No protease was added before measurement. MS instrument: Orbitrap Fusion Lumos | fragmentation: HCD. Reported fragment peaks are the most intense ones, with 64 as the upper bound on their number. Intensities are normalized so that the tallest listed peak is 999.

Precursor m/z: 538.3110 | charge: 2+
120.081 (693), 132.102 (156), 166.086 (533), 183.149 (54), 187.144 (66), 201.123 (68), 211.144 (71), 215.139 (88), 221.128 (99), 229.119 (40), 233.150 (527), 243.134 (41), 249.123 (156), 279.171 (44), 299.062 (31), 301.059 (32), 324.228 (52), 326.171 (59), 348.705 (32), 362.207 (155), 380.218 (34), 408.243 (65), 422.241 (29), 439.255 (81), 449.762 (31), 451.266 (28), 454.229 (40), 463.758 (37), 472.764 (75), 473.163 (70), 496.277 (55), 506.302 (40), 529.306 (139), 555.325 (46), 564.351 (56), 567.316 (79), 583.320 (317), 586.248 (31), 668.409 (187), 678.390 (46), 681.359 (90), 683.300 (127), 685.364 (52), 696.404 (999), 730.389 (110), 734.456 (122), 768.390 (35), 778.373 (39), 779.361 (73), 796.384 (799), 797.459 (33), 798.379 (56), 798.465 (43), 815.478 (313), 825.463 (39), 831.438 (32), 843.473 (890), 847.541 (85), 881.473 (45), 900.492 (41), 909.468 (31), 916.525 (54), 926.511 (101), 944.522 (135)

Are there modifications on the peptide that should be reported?
No, there is none to report.

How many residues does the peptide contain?
It contains 9 residues.

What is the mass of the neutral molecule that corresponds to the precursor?
Using (m/z − 1.00728) × 2, the mass is 1074.607 Da.

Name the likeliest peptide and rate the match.
ERSPLLFTL, probability 99%

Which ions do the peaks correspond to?
120.08: Imm-F
132.10: y(1)
183.15: PL-CO internal
211.14: PL internal
215.14: y(2)-H2O
221.13: FT-CO internal
233.15: y(2)
249.12: FT internal
324.23: PLL internal
348.71: b(6) 2+
362.21: y(3)-H2O
380.22: y(3)
422.24: b(7) 2+
463.76: b(8)-H2O 2+
472.76: b(8) 2+
529.31: precursor-H2O 2+
555.33: a(5)
583.32: b(5)
668.41: a(6)
678.39: b(6)-H2O
696.40: b(6)
815.48: a(7)
825.46: b(7)-H2O
843.47: b(7)
916.53: a(8)
926.51: b(8)-H2O
944.52: b(8)

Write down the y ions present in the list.
y1, y2 and y3.